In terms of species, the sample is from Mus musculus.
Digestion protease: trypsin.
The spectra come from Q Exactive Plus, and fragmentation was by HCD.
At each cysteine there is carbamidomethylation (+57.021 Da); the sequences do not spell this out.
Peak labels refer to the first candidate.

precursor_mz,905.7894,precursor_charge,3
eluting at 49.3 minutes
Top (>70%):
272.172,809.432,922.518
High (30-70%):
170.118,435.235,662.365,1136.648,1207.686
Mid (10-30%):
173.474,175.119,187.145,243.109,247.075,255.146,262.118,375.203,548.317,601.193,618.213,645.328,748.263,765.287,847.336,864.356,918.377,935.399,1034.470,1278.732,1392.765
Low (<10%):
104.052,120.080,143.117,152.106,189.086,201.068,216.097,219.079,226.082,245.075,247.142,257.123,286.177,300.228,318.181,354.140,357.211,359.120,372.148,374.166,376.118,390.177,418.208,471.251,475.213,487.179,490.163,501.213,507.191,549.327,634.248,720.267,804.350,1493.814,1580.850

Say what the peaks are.
175.119 (y1), 272.172 (y2), 435.235 (y3), 548.317 (y4), 662.365 (y5), 809.432 (y6), 922.518 (y7), 1136.648 (y8), 1207.686 (y9), 1278.732 (y10), 1392.765 (y11), 1493.814 (y12), 1580.850 (y13), 247.075 (b2), 376.118 (b3), 490.163 (b4), 618.213 (b5), 765.287 (b6), 864.356 (b7), 935.399 (b8), 1034.470 (b9), 255.146 (y2-NH3), 418.208 (y3-NH3), 645.328 (y5-NH3), 601.193 (b5-NH3), 748.263 (b6-NH3), 847.336 (b7-NH3), 918.377 (b8-NH3), 219.079 (a2), 189.086 (internal TS), 216.097 (internal TN), 243.109 (internal NQ), 245.075 (internal DE), 247.142 (internal FV), 257.123 (internal NAA), 262.118 (internal FN), 286.177 (internal AK(hib)), 318.181 (internal FVA), 359.120 (internal DEN), 374.166 (internal STNA), 375.203 (internal QFV), 390.177 (internal NQF), 487.179 (internal DENQ), 104.052 (immonium M), 120.080 (immonium F)

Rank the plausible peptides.
MDENQFVAVTSTNAAK(hib)IFNLYPR 0.90

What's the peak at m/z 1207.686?
It is y9 at m/z 1207.686: the last 9 residues (AKIFNLYPR), charge 1+.

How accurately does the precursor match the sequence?
theoretical_mz=905.7864; error=+3.3 ppm.

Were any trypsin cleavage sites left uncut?
None were missed.

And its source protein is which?
Dihydropyrimidinase-related protein 1 (Crmp1, P97427), residues 375 to 397; number of other genes with the same peptide: 1.